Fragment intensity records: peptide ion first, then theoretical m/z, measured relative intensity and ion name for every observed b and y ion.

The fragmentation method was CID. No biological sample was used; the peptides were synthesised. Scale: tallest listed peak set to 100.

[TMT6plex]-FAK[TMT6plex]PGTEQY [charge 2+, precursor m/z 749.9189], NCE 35
310.140 1 y(2)
377.239 12 b(1)
448.276 10 b(2)
451.797 1 b(4)(2+)
480.308 5 b(5)(2+)
530.831 15 b(6)(2+)
540.230 1 y(4)
595.353 44 b(7)(2+)
659.382 100 b(8)(2+)
694.304 59 y(6)
805.534 65 b(3)
959.608 2 b(5)
1051.562 11 y(7)
1060.656 2 b(6)
1122.599 15 y(8)
1189.698 6 b(7)

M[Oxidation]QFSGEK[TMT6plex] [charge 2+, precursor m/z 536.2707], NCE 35
276.101 53 b(2)
325.190 2 y(4)(2+)
376.276 63 y(1)
398.724 8 y(5)(2+)
423.170 54 b(3)
462.753 7 y(6)(2+)
505.318 100 y(2)
510.202 28 b(4)
562.340 54 y(3)
567.223 3 b(5)
649.372 89 y(4)
696.266 9 b(6)
796.440 54 y(5)

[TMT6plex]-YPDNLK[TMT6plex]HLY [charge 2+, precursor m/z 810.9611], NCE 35
393.234 36 b(1)
432.224 5 y(3)
490.286 2 b(2)
508.808 3 y(6)(2+)
595.353 15 b(6)(2+)
605.313 64 b(3)
614.848 18 y(8)(2+)
663.882 80 b(7)(2+)
719.356 7 b(4)
720.424 100 b(8)(2+)
789.482 11 y(4)
832.440 4 b(5)
902.566 4 y(5)
1016.609 56 y(6)
1131.636 1 y(7)
1189.698 10 b(6)
1228.689 66 y(8)

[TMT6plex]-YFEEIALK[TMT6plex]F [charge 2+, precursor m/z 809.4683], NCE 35
393.234 13 b(1)
523.344 18 y(2)
539.821 1 y(7)(2+)
540.302 9 b(2)
636.428 18 y(3)
669.345 21 b(3)
707.465 23 y(4)
726.929 100 b(8)(2+)
798.387 21 b(4)
820.549 14 y(5)
911.471 21 b(5)
949.592 17 y(6)
982.508 25 b(6)
1078.635 13 y(7)
1095.592 16 b(7)
1225.703 22 y(8)

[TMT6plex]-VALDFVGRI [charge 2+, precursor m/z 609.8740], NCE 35
329.239 11 b(1)
345.224 1 y(3)
400.276 9 b(2)
444.293 2 y(4)
513.360 8 b(3)
544.327 25 b(8)(2+)
591.361 79 y(5)
628.387 100 b(4)
706.388 7 y(6)
775.455 20 b(5)
819.472 7 y(7)
874.524 15 b(6)
890.509 23 y(8)
931.545 7 b(7)

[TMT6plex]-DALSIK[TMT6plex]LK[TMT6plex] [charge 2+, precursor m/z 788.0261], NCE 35
345.197 16 b(1)
376.276 12 y(1)
416.234 14 b(2)
480.355 4 y(4)(2+)
489.360 12 y(2)
523.871 8 y(5)(2+)
529.318 14 b(3)
543.850 10 b(6)(2+)
580.413 2 y(6)(2+)
600.392 10 b(7)(2+)
616.350 100 b(4)
729.434 4 b(5)
846.618 16 y(3)
959.702 8 y(4)
1046.734 24 y(5)
1086.692 14 b(6)
1159.818 10 y(6)
1199.776 10 b(7)
1230.855 10 y(7)

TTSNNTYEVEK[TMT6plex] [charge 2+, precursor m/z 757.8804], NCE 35
376.276 76 y(1)
404.178 7 b(4)
448.750 4 y(5)(2+)
499.274 6 y(6)(2+)
505.318 100 y(2)
518.221 18 b(5)
556.295 7 y(7)(2+)
604.387 76 y(3)
613.317 10 y(8)(2+)
619.268 24 b(6)
656.833 75 y(9)(2+)
707.357 13 y(10)(2+)
733.429 100 y(4)
782.332 5 b(7)
896.493 93 y(5)
911.374 12 b(8)
997.540 27 y(6)
1010.443 16 b(9)
1111.583 22 y(7)
1139.485 17 b(10)
1225.626 9 y(8)
1312.658 8 y(9)

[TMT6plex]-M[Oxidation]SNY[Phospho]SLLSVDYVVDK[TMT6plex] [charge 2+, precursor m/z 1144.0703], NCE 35
376.276 64 y(1)
377.206 13 b(1)
491.303 22 y(2)
578.281 5 b(3)
590.371 31 y(3)
689.440 13 y(4)
690.403 4 y(10)(2+)
821.310 7 b(4)
852.503 100 y(5)
855.434 3 y(12)(2+)
908.342 6 b(5)
912.455 5 y(13)(2+)
955.971 6 y(14)(2+)
967.530 42 y(6)
1021.426 17 b(6)
1066.598 27 y(7)
1134.510 19 b(7)
1153.630 38 y(8)
1221.542 4 b(8)
1266.714 21 y(9)
1320.611 6 b(9)
1379.798 7 y(10)
1435.638 45 b(10)
1466.830 7 y(11)
1598.701 10 b(11)
1697.770 12 b(12)
1709.860 5 y(12)
1796.838 8 b(13)
1823.903 5 y(13)
1910.935 10 y(14)
1911.865 36 b(14)